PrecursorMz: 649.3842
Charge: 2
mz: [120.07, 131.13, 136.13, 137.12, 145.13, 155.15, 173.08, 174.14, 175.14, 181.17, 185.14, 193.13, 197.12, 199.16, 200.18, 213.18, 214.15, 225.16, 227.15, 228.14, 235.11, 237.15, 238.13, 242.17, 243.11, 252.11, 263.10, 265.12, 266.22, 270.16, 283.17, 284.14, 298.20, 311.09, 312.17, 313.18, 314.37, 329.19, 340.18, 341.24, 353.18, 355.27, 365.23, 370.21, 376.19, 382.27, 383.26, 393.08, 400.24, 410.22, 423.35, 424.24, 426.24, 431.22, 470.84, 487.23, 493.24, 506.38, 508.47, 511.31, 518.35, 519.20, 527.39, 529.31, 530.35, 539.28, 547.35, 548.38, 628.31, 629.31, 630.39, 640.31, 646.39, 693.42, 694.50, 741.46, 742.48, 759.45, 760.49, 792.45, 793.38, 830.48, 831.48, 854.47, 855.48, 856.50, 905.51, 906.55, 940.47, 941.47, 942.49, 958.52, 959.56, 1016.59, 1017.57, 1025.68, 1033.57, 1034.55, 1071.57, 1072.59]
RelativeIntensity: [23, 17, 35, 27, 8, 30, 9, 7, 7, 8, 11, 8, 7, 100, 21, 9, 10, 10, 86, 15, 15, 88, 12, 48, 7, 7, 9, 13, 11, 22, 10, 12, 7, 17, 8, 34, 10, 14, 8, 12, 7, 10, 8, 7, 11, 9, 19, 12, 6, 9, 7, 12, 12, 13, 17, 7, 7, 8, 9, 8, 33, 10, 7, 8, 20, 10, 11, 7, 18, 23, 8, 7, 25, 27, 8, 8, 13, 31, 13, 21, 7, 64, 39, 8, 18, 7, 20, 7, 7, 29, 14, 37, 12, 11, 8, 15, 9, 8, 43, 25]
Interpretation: LLLQAIQSFEK[+8.0142] (confidence 99%)
Modified residues: a heavy SILAC label on K11
Formula: C54[13C]6H100N12[15N]2O17
Matched intensity: 43%
Bonds covered: 9 of 10
Protein match: Inhibitor of nuclear factor kappa-B kinase subunit beta (IKBKB, O14920)
Residues: 593-603
Ions assigned: 120.07 -> imm(F), 155.15 -> y1, 199.16 -> a2, 227.15 -> b2, 284.14 -> y2, 340.18 -> b3, 431.22 -> y3, 511.31 -> a5, 518.35 -> y4, 519.20 -> y4 M+1, 539.28 -> b5, 628.31 -> y5-H2O, 629.31 -> y5-NH3, 630.39 -> y5-NH3 M+1, 640.31 -> precursor-H2O++, 646.39 -> y5, 741.46 -> y6-H2O, 759.45 -> y6, 760.49 -> y6 M+1, 830.48 -> y7, 831.48 -> y7 M+1, 940.47 -> y8-H2O, 941.47 -> y8-NH3, 942.49 -> y8-NH3 M+1, 958.52 -> y8, 959.56 -> y8 M+1, 1071.57 -> y9, 1072.59 -> y9 M+1

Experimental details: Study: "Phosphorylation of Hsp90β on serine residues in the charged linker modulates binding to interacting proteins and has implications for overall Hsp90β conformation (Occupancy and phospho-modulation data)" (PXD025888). The biological material was derived from Homo sapiens. The data come from Orbitrap Fusion. The fragment scans are low resolution (about ±0.5 m/z).